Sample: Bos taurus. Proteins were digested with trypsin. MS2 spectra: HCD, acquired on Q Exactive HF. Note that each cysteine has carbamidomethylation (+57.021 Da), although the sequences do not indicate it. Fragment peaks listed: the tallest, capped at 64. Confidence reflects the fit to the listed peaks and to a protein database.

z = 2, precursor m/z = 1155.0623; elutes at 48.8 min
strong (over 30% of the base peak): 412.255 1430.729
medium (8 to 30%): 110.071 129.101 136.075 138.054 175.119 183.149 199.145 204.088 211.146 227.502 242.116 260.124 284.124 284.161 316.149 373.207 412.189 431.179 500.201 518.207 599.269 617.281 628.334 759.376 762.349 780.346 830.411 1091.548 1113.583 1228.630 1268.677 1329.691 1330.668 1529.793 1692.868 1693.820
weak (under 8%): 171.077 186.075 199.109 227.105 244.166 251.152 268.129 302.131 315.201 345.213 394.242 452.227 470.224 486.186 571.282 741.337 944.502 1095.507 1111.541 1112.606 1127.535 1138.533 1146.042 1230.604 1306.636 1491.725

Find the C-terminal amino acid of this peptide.
The residue is lysine (K).

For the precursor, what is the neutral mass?
2308.110 Da [(m/z − 1.00728) × 2].

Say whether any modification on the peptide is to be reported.
Yes, this peptide has deamidation on N11.

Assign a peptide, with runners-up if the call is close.
SDIDSVYVTTN(+0.98)GIIAMSEPPAK
Estimated confidence: very strong

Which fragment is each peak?
412.255 = y4 | 1430.729 = y14 | 599.269 = b6-H2O | 1529.793 = y15 | 1228.630 = y12 | 830.411 = y8 | 1692.868 = y16 | 780.346 = b7 | 759.376 = y7 | 431.179 = b4 | 628.334 = y6 | 1113.583 = y11 | 500.201 = b5-H2O | 316.149 = b3 | 136.075 = immonium Y | 1329.691 = y13 | 617.281 = b6 | 518.207 = b5 | 129.101 = y1-H2O | 1111.541 = y21++ | 315.201 = y3 | 227.105 = int(EP) | 199.109 = int(EP-CO)

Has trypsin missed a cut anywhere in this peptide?
Count: 0.

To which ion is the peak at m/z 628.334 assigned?
The ion y6 accounts for m/z 628.334: the last 6 residues (SEPPAK), charge 1+.